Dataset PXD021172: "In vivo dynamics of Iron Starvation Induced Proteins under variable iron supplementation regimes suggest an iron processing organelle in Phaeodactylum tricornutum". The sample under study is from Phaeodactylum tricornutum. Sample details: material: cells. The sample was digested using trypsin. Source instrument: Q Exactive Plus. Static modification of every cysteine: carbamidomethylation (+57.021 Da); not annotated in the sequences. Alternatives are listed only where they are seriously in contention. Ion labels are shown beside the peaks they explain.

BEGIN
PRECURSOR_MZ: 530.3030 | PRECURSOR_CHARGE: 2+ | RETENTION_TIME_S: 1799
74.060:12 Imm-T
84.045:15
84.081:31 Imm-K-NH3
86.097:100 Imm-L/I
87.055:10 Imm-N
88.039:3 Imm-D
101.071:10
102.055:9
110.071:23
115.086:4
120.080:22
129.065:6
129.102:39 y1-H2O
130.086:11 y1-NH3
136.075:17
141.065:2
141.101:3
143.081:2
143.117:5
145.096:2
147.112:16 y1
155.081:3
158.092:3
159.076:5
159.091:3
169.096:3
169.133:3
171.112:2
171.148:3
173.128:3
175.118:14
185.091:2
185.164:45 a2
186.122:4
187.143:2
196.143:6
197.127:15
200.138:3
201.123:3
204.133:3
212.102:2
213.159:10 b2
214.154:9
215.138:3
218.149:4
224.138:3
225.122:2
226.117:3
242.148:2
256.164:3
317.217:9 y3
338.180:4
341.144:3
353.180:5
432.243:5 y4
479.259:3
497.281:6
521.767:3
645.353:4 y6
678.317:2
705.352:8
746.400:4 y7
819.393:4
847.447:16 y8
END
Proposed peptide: VITTNVDGLK (0.90)
Modified residues: none
Elemental formula: C46H82N12O16
Monoisotopic mass: 1058.5972 Da
Protein match: Thioredoxin domain-containing protein (PHATRDRAFT_43106, B7FQM8)
Location: 428-437
Organism: Phaeodactylum tricornutum
Measured neutral mass: 1058.591 Da